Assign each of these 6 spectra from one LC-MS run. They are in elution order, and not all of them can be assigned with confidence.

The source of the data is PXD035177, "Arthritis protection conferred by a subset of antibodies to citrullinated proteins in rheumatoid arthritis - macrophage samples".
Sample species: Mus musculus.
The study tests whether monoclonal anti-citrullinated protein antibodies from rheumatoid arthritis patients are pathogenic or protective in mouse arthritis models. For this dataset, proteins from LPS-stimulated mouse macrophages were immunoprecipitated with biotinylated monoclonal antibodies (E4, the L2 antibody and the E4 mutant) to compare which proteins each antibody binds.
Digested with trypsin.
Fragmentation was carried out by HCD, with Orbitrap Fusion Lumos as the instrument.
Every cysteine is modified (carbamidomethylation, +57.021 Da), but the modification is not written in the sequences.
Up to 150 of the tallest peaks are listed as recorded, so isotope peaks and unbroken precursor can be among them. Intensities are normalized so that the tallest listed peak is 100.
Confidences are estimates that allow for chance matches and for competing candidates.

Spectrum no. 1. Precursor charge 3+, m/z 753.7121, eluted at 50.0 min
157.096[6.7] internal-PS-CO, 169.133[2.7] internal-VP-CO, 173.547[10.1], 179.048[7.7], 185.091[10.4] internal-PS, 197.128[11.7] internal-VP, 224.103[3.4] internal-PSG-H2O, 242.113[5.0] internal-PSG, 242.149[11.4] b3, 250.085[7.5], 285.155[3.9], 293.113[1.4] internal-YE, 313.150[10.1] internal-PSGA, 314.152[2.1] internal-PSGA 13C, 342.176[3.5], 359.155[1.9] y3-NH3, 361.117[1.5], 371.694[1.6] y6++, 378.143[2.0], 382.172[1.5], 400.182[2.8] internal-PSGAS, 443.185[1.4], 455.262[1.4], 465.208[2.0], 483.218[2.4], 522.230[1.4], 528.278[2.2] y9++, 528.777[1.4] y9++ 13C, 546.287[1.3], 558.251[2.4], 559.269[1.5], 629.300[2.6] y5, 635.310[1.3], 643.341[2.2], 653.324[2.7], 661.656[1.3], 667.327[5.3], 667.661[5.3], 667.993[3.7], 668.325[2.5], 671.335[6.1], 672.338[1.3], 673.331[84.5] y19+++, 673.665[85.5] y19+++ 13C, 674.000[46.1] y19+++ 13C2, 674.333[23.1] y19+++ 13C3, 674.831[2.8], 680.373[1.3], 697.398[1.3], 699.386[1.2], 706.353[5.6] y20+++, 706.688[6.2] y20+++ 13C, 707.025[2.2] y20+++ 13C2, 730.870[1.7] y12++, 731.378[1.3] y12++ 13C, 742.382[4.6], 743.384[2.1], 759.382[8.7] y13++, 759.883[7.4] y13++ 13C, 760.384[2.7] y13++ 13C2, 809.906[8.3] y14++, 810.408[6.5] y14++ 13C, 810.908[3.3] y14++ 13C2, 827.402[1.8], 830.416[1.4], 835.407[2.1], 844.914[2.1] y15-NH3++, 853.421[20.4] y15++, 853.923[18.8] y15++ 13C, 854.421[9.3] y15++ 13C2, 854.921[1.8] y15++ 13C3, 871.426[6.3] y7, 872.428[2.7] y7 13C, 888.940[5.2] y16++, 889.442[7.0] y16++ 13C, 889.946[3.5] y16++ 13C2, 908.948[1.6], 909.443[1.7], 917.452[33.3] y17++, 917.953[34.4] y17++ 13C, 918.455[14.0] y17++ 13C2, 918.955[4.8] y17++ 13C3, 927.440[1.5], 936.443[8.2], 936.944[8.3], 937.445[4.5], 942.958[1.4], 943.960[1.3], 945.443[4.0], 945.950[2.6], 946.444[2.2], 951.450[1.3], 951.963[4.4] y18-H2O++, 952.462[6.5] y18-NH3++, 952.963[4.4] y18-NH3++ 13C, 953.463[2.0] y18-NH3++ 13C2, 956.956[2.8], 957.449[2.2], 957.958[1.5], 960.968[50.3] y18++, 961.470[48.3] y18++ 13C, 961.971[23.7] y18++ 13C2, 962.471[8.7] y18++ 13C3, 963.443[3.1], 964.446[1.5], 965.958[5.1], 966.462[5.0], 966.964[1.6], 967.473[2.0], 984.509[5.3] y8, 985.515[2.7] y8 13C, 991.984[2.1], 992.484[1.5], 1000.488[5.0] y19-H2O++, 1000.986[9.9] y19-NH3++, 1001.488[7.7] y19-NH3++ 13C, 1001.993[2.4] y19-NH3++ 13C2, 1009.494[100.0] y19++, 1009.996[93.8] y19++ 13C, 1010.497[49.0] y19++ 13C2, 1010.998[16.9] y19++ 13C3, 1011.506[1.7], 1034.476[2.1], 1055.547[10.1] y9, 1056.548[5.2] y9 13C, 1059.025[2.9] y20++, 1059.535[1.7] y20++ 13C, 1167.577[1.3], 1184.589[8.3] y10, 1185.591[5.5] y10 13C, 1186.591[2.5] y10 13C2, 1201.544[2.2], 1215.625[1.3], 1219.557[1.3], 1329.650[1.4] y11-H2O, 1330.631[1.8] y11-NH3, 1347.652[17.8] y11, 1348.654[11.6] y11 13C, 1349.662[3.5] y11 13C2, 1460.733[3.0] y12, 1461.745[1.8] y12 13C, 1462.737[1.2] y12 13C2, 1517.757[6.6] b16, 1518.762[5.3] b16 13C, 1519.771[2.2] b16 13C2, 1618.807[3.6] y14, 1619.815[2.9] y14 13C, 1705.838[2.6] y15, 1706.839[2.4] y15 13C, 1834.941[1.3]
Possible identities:
1. AAVPSGASTGIYEALELRD[-18.0106]NDK - 70%
2. AAVPSGASTGIYEALELRDND[-18.0106]K - 15%
3. something unlisted - 15%
Too few site-determining ions to place the modification firmly.

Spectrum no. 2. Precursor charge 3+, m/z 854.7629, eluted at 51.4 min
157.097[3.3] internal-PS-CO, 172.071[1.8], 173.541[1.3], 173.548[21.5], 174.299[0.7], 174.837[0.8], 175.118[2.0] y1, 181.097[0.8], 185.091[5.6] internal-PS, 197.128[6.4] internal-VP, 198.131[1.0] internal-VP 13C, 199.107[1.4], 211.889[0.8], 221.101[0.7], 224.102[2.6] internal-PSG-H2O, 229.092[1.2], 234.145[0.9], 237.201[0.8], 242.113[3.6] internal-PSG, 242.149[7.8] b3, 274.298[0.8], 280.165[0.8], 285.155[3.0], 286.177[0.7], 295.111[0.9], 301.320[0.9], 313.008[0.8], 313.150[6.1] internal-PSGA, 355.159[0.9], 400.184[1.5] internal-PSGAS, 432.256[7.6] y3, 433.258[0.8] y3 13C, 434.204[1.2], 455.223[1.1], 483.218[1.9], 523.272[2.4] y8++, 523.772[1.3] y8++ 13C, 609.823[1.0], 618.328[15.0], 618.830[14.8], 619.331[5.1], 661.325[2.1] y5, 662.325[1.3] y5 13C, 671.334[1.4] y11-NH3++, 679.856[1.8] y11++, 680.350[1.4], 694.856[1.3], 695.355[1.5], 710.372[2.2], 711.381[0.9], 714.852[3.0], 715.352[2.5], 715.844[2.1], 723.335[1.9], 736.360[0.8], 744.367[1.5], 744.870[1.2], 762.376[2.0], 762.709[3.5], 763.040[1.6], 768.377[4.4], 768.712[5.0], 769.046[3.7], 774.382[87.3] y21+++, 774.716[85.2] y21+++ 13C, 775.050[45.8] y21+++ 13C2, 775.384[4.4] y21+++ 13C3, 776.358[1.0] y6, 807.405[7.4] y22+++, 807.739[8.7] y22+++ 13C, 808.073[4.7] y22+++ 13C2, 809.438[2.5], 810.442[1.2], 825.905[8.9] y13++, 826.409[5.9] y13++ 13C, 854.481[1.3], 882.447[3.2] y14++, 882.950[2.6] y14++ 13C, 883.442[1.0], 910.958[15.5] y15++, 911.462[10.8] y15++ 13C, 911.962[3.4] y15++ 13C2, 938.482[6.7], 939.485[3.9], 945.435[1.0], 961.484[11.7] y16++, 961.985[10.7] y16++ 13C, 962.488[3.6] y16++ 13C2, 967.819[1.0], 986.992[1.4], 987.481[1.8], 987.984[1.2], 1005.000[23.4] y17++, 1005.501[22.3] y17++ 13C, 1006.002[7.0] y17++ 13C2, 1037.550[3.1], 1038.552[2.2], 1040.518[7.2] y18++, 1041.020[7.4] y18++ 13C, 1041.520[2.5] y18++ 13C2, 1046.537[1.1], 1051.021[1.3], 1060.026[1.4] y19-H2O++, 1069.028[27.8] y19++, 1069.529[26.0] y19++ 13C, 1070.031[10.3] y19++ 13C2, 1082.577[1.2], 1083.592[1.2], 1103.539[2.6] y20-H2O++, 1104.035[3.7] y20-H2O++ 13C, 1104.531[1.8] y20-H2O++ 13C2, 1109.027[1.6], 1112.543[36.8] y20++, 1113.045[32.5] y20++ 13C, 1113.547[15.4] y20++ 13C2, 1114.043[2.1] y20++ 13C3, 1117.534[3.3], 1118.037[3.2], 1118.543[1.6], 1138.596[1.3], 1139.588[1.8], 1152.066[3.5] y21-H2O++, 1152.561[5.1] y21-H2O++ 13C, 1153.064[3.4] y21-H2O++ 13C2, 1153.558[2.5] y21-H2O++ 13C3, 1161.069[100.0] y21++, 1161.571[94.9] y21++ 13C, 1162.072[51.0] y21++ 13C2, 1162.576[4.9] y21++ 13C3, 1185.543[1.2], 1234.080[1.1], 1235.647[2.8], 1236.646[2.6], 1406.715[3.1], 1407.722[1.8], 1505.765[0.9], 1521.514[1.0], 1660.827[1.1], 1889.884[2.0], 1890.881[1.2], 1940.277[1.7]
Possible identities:
1. AAVPSGASTGIYEALELRDNDKT[+27.9949]R - 70%
2. AAVPSGASTGIYEALELRDNDK[+27.9949]TR - 20%
Too few site-determining ions to place the modification firmly.

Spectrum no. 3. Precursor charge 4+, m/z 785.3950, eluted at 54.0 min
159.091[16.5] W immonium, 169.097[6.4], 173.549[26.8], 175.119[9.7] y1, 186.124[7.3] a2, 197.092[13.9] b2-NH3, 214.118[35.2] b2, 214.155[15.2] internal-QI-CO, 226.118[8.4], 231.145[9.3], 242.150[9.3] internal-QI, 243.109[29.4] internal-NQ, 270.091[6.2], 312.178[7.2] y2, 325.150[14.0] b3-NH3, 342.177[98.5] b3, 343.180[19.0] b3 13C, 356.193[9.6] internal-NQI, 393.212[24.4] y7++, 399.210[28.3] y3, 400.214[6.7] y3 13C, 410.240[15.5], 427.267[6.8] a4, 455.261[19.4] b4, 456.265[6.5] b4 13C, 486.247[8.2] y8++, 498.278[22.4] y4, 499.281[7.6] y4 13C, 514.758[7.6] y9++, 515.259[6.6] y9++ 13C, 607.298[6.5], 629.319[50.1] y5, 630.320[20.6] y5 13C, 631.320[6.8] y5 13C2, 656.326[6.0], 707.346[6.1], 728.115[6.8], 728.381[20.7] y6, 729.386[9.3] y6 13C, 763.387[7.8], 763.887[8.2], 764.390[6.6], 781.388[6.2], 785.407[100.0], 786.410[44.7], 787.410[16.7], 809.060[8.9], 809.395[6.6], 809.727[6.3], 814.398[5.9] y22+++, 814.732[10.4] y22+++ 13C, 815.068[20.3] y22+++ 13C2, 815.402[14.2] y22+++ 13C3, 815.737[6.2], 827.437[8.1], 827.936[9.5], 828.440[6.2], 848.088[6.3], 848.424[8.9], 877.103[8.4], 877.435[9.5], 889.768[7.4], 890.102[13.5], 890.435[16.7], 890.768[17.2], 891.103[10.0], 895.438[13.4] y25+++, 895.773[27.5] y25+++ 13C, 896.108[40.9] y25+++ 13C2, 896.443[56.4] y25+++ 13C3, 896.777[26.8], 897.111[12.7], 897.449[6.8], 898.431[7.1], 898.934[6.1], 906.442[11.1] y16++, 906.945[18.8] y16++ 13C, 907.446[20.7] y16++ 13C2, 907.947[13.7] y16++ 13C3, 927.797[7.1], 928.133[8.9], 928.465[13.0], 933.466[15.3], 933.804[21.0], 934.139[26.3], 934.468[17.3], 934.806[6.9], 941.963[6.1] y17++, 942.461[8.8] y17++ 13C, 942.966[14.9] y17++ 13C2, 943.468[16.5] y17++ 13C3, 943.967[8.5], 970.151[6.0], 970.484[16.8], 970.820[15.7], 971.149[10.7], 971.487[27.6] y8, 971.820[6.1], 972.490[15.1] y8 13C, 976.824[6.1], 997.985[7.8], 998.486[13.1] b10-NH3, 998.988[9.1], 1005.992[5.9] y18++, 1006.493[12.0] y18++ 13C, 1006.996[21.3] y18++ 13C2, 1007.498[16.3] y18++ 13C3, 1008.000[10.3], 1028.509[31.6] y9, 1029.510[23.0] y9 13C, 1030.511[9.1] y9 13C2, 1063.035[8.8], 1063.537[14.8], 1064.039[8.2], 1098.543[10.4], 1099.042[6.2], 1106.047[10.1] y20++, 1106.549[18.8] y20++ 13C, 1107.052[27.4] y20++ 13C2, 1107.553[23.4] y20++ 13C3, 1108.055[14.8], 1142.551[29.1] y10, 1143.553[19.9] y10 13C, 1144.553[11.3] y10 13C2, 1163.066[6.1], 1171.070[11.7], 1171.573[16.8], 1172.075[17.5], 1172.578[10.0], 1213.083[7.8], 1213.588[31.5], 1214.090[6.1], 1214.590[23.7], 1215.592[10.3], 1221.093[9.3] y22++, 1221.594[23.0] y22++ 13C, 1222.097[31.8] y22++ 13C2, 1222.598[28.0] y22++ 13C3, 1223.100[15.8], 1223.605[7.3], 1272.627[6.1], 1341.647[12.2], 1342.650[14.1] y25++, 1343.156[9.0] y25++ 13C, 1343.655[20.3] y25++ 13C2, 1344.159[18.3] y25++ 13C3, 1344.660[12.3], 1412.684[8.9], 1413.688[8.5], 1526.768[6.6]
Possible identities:
1. VNQIGSVTESLQACKLAQS[-18.0106]NGWGVMVSHR - 40%
2. VNQIGSVTESIQACKLAQS[-18.0106]NGWGVMVSHR - 40%
3. something unlisted - 20%
The sequence fits with Ile and with Leu.

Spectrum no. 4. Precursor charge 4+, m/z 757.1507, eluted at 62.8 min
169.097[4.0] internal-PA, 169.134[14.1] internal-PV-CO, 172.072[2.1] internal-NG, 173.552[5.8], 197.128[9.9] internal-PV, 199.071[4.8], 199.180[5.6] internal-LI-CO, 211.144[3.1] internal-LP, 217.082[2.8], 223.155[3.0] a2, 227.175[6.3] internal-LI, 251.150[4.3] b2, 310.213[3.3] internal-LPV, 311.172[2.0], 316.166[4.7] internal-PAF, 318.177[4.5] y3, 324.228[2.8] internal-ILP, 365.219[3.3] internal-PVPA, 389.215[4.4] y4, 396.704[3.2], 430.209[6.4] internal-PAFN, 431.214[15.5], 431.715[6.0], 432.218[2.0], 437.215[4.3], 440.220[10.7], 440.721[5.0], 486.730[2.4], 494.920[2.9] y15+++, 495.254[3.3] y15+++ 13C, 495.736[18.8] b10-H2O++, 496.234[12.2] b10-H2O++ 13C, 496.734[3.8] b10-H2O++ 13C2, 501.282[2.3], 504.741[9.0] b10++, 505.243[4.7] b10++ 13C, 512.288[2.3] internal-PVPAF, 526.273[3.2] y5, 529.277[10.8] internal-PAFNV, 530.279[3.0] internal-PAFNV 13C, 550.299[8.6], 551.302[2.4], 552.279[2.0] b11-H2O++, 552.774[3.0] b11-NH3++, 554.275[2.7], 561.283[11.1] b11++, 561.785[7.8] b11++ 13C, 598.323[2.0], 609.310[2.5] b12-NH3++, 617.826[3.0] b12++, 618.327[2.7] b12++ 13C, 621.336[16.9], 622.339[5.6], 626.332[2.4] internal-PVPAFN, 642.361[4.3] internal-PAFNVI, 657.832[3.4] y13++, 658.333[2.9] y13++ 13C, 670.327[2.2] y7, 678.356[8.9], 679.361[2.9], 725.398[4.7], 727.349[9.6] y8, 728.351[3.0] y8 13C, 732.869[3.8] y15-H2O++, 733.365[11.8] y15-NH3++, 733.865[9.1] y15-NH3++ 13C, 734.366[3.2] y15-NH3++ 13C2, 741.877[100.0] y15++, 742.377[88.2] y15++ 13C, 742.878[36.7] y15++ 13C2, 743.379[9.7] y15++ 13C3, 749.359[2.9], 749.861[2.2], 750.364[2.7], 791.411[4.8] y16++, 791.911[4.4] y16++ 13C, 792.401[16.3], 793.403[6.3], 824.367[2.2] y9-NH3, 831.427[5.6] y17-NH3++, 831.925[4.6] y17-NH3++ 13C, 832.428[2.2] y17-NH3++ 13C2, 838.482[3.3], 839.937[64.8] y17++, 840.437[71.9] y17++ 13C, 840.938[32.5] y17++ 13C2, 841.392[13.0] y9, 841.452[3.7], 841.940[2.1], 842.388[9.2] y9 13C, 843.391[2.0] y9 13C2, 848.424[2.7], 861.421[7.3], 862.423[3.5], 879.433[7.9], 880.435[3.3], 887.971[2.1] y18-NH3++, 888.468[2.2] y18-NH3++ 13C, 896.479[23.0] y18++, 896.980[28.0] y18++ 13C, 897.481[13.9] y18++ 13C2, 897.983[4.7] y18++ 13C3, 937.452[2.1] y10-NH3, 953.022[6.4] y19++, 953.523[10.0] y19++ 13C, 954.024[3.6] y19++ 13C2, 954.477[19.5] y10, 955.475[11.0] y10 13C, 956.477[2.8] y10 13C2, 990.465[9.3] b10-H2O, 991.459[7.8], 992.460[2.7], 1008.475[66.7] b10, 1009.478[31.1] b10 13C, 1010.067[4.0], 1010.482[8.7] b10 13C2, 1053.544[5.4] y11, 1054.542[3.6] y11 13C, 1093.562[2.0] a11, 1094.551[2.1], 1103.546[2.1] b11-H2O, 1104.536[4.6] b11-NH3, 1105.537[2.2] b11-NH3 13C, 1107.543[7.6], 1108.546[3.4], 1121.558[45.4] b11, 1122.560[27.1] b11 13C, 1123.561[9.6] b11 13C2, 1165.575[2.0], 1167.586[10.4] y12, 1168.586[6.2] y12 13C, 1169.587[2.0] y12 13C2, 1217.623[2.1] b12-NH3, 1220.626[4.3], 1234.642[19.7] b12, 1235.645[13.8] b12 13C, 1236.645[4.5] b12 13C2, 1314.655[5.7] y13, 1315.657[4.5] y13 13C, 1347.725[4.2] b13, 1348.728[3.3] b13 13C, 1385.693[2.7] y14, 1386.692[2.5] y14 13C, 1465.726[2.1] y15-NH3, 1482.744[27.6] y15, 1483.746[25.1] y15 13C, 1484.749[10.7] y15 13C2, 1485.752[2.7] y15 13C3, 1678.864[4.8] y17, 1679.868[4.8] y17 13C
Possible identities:
1. HIAQLAGN[+0.9840]SDLILPVPAFNVINGGSHAGNK - 70%
2. HIAQ[+0.9840]LAGNSDLILPVPAFNVINGGSHAGNK - 25%
Too few site-determining ions to place the modification firmly.

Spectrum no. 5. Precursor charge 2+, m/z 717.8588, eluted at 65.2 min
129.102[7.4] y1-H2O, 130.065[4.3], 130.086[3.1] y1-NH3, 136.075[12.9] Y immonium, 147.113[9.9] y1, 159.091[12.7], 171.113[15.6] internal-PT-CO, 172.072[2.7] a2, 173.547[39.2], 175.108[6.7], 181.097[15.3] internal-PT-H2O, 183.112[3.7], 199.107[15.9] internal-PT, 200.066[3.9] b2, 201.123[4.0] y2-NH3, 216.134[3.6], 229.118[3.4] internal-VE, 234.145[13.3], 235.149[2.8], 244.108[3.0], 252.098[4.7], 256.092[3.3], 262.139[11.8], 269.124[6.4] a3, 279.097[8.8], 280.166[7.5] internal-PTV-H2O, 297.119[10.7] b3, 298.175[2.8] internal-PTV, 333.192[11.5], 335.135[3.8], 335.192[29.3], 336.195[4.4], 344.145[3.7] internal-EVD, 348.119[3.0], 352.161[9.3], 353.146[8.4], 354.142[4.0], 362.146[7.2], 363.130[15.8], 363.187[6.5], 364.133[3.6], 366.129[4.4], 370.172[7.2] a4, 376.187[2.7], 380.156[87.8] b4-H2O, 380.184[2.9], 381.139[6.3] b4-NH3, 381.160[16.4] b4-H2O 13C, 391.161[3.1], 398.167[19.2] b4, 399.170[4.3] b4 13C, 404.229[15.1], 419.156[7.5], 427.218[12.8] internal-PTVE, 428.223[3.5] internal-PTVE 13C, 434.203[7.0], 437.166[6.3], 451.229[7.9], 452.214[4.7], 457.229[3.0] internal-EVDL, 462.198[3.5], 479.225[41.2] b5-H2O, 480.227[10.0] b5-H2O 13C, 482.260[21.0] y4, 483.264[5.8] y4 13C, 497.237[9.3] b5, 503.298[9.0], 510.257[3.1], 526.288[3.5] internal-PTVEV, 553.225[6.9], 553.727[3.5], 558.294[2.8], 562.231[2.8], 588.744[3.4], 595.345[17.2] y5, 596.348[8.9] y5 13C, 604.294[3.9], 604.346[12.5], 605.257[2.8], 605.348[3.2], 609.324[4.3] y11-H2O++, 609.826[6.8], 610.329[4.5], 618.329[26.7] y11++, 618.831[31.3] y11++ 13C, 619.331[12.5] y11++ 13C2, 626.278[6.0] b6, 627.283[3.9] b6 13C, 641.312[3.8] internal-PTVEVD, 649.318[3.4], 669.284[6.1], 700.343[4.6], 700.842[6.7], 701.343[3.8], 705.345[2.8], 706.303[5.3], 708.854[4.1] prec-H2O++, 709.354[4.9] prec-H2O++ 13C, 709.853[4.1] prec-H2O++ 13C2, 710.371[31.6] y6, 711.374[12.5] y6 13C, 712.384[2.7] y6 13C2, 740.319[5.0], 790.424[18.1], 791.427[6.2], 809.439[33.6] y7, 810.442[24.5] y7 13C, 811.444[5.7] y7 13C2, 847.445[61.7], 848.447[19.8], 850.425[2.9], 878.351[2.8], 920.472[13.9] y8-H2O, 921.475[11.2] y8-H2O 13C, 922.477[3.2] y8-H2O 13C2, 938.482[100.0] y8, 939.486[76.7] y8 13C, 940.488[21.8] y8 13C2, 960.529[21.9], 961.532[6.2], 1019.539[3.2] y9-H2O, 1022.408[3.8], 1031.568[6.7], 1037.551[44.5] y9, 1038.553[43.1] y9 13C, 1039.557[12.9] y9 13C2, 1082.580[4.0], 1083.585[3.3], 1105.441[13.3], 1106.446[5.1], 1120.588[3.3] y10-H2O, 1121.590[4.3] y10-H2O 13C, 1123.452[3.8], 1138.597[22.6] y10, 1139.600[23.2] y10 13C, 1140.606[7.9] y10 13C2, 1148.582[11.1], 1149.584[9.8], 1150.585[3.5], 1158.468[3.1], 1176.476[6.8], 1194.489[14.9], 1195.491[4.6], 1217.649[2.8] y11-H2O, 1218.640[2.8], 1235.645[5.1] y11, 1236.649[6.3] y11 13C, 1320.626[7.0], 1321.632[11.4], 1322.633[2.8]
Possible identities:
1. [+27.9949]-GNPTVEVDLYTAK - 90%

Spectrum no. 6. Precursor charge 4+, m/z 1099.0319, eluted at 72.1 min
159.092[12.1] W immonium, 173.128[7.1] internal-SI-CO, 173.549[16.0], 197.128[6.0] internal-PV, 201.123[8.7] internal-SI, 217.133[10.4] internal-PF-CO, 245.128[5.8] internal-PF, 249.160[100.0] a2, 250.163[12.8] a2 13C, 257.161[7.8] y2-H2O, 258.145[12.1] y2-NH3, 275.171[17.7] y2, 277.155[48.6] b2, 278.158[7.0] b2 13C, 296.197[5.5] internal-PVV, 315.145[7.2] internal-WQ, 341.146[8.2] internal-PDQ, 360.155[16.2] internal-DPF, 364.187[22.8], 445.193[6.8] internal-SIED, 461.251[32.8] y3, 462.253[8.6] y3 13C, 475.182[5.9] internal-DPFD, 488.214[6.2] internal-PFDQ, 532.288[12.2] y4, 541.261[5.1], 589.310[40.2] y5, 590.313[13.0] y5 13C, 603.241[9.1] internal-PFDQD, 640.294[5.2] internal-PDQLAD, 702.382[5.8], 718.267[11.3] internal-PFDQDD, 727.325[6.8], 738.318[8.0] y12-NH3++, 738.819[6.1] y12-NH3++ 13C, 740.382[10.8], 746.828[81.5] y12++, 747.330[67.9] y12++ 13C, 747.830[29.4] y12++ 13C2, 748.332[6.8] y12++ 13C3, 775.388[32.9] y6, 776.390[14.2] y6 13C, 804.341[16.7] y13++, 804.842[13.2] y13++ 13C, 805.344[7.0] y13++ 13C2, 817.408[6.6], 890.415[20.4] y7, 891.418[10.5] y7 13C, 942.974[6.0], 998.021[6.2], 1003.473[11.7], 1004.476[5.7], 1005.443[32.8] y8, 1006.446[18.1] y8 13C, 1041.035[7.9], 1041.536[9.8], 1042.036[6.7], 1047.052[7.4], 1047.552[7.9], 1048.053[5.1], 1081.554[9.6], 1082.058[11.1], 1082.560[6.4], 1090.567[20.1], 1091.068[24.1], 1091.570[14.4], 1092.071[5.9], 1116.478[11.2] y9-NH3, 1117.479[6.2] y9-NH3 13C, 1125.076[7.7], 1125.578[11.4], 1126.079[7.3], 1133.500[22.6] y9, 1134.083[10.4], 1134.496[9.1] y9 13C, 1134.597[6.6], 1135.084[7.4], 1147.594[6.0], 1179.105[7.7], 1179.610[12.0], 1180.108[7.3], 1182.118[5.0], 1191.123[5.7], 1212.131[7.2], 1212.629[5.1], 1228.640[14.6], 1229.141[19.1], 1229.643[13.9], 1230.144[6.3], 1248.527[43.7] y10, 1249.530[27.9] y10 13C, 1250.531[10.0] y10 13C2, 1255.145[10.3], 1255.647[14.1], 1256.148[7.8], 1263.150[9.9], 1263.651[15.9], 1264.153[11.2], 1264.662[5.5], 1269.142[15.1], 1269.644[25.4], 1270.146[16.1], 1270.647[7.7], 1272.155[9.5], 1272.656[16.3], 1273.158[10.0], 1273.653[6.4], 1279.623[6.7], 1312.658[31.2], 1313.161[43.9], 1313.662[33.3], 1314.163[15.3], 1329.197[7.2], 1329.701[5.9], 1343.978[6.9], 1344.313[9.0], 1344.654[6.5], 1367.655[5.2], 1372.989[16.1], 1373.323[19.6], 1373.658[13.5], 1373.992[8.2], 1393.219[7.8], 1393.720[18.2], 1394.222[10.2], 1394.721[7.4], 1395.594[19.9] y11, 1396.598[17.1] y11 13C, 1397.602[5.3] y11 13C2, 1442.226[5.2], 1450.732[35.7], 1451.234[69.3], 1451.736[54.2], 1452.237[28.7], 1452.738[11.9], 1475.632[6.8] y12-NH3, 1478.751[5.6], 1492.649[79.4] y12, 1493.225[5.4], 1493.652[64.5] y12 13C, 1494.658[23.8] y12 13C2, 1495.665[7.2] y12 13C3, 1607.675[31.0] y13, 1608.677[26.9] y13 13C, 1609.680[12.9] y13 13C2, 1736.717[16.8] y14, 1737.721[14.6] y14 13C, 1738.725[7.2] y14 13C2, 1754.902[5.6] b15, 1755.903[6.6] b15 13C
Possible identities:
1. YITPDQLADLYKSFVQNYPVVSIEDPFDQDDWGAWQK via the M+2 peak - 60%
2. YITPDQ[+0.9840]LADLYKSFVQNYPVVSIEDPFDQDDWGAWQK via the M+1 peak - 15%
3. YITPDQLADLYKSFVQN[+0.9840]YPVVSIEDPFDQDDWGAWQK via the M+1 peak - 10%
4. something unlisted - 15%
Deamidation and a 13C precursor both add about 1 Da.